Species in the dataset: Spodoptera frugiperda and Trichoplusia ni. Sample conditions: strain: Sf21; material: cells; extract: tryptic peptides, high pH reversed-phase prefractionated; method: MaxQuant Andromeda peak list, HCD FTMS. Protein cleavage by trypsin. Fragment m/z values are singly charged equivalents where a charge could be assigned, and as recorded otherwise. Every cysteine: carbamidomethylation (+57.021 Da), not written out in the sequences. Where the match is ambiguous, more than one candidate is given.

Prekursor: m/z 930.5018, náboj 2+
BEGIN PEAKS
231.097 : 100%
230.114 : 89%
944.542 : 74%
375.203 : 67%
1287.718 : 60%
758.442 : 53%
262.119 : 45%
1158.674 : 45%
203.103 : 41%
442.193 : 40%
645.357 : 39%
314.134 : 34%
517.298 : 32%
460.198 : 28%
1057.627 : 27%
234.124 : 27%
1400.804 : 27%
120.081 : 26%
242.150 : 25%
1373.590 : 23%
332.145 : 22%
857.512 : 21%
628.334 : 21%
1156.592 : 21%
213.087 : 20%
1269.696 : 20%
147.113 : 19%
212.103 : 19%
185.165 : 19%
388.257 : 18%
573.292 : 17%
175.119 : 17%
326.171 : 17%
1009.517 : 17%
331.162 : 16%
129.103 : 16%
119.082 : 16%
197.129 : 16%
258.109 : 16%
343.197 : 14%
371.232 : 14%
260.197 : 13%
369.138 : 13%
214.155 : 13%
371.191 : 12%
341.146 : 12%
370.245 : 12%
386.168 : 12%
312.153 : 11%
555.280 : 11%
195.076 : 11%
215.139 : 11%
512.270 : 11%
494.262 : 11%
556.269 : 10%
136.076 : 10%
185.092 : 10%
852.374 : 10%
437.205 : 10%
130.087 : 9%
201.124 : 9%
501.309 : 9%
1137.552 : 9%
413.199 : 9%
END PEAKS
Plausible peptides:
  TETQIETLSVIQEQLK 0.99
Molecular formula: C80H138N20O30
Matched intensity: 68%
Bond coverage: 14 of 15
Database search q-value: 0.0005
Neutral mass: 1858.989 Da
Stretches of unproven order: T1-E2
Fragment assignments:
y1 147.113
y2 260.197
y3 388.257
y4 517.298
y5 645.357
y6 758.442
y7 857.512
y8 944.542
y9 1057.627
y10 1158.674
y11 1287.718
y12 1400.804
b2 231.097
b3 332.145
b5 573.292
y1-H2O 129.103
y1-NH3 130.087
y3-H2O 370.245
y3-NH3 371.232
y5-NH3 628.334
y11-H2O 1269.696
b2-H2O 213.087
b3-H2O 314.134
b4-H2O 442.193
b5-H2O 555.280
a2 203.103
int. TL-H2O 197.129
int. LS 201.124
int. TQ-H2O 212.103
int. QI-CO 214.155
int. TL 215.139
int. TQ 230.114
int. QI 242.150
int. QE 258.109
int. TQI 343.197
int. QIE 371.191
int. QEQ 386.168